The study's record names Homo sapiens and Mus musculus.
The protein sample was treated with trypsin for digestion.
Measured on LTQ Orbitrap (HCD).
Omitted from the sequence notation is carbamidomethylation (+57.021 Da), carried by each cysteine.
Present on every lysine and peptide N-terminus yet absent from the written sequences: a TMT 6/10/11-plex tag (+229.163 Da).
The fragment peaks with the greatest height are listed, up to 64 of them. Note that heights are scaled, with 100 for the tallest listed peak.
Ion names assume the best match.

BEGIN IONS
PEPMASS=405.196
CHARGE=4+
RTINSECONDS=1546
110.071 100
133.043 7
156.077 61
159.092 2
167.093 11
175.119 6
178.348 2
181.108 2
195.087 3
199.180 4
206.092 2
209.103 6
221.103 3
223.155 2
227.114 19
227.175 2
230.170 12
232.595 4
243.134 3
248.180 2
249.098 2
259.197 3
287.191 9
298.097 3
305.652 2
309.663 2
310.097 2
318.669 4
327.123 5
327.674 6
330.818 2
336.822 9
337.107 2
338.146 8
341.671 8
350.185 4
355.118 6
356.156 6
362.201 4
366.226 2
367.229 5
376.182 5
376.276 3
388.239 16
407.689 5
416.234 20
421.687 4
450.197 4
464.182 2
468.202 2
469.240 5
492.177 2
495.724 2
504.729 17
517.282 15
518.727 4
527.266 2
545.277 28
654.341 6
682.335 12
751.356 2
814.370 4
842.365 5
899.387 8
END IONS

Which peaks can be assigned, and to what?
* 156.077 = y1 +H
* 227.114 = y2 +A
* 356.156 = y3 +E
* 469.240 = y4 +I
* 287.191 = b1 +G
* 416.234 = b2 +E
* 545.277 = b3 +E
* 682.335 = b4 +H
* 341.671 = b4(2+)
* 842.365 = b5 +C
* 421.687 = b5(2+)
* 899.387 = b6 +G
* 450.197 = b6(2+)
* 518.727 = b7(2+) +H
* 209.103 = y2-H2O
* 338.146 = y3-H2O
* 527.266 = b3-H2O
* 259.197 = a1
* 388.239 = a2
* 517.282 = a3
* 654.341 = a4
* 814.370 = a5
* 167.093 = internal GH-CO
* 195.087 = internal GH
* 199.180 = internal LI-CO
* 227.175 = internal LI
* 243.134 = internal IE
* 298.097 = internal HC
* 355.118 = internal HCG
* 468.202 = internal CGHL
* 492.177 = internal HCGH
* 110.071 = imm H
* 133.043 = imm C(cam)
* 230.170 = intact tag

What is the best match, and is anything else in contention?
1. GEEHCGHLIEAH, probability 99%

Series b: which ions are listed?
b1, b2, b3, b4, b5, b6 and b7.

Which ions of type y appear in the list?
y1, y2, y3 and y4.

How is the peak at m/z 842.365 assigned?
Identity of m/z 842.365: b5 - the first 5 residues (GEEHC), charge 1+.

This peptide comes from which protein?
Cytochrome c oxidase copper chaperone (COX17, Q14061, Homo sapiens), residues 41 to 52 (not unique: other genes encoding it, 1).